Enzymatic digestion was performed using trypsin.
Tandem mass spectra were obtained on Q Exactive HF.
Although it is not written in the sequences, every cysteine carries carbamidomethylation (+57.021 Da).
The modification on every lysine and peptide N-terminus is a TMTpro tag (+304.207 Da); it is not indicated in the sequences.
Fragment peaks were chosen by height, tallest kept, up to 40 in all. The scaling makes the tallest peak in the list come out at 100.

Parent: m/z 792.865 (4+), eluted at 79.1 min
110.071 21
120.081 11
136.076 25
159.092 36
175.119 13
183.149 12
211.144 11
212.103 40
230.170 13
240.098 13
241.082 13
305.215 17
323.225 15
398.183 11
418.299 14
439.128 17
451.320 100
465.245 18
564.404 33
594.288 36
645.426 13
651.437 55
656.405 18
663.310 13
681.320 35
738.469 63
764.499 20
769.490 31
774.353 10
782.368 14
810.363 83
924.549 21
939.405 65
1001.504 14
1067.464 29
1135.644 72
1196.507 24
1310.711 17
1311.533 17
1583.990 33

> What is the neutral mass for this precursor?
In daltons, 3167.431, from (m/z − 1.00728) × 4.

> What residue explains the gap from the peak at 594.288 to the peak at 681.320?
The spacing of 87.032 matches serine (S), whose residue mass is 87.032.

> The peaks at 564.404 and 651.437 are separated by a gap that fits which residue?
Observed 87.033, residue mass 87.032, matched to serine (S).

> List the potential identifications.
CESEEQEDGGGCYDIPNWSSLK
Reliability: firm
Close rivals: n/a

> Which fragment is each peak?
mz,ion
451.320,y1
564.404,y2
651.437,y3
738.469,y4
924.549,y5
1135.644,y7
465.245,b1
594.288,b2
681.320,b3
810.363,b4
939.405,b5
1067.464,b6
1196.507,b7
1311.533,b8
663.310,b3-18
782.368,a4
183.149,int IP-28
211.144,int IP
212.103,int PN
398.183,int PNW
439.128,int CYD
136.076,Imm-Y
159.092,Imm-W
305.215,whole tag